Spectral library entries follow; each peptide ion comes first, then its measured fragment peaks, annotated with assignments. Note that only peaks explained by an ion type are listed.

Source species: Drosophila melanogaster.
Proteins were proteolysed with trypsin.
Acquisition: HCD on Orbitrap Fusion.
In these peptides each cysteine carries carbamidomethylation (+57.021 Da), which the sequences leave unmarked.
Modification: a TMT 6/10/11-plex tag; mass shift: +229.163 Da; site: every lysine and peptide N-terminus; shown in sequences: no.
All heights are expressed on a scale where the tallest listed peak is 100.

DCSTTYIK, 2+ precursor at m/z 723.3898
ion at 230.169, 100 [whole tag] | ion at 376.275, 54 [y1] | ion at 957.416, 41 [b6] | ion at 794.355, 37 [b5] | ion at 489.359, 36 [y2] | ion at 345.197, 32 [b1] | ion at 652.423, 22 [y3] | ion at 929.422, 21 [a6]
ion at 693.307, 20 [b4] | ion at 1070.498, 19 [b7] | ion at 939.407, 19 [b6-H2O] | ion at 776.347, 18 [b5-H2O] | ion at 592.259, 16 [b3] | ion at 753.470, 15 [y4] | ion at 714.380, 15 [precursor-H2O 2+] | ion at 505.223, 13 [b2]
ion at 477.232, 12 [a2] | ion at 564.265, 12 [a3] | ion at 766.361, 12 [a5] | ion at 854.518, 11 [y5] | ion at 1101.581, 11 [y7] | ion at 941.546, 9 [y6] | ion at 665.313, 8 [a4] | ion at 136.076, 7 [immonium Y]
How sure: 99%

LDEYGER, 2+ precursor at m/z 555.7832
ion at 230.170, 100 [whole tag] | ion at 175.119, 47 [y1] | ion at 361.182, 24 [y3] | ion at 136.076, 20 [immonium Y] | ion at 750.388, 19 [b4] | ion at 158.092, 14 [y1-NH3] | ion at 653.288, 12 [y5] | ion at 587.324, 10 [b3]
ion at 722.390, 10 [a4] | ion at 458.281, 10 [b2] | ion at 344.155, 8 [y3-NH3] | ion at 112.087, 7 [immonium R-NH3] | ion at 524.245, 6 [y4]
How sure: 95%

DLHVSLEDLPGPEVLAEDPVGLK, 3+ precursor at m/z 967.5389
ion at 230.169, 100 [whole tag] | ion at 742.501, 76 [y5] | ion at 376.275, 65 [y1] | ion at 1138.592, 55 [b8] | ion at 570.301, 44 [b8 2+ 13C] | ion at 569.800, 43 [b8 2+] | ion at 595.340, 34 [b3] | ion at 546.381, 28 [y3]
ion at 381.175, 27 [int(PGPE)] | ion at 489.360, 21 [y2] | ion at 382.218, 20 [b5-H2O 2+] | ion at 1251.673, 19 [b9] | ion at 298.174, 19 [b3 2+] | ion at 391.224, 18 [b5 2+] | ion at 694.407, 18 [b4] | ion at 1057.608, 15 [y8]
ion at 480.245, 13 [int(PGPEV)] | ion at 345.197, 12 [b1] | ion at 986.570, 10 [y7] | ion at 110.071, 9 [immonium H] | ion at 1170.689, 9 [y9] | ion at 458.280, 9 [b2] | ion at 781.439, 9 [b5] | ion at 284.123, 8 [int(GPE)]
ion at 593.327, 8 [int(PGPEVL)]
How sure: 99%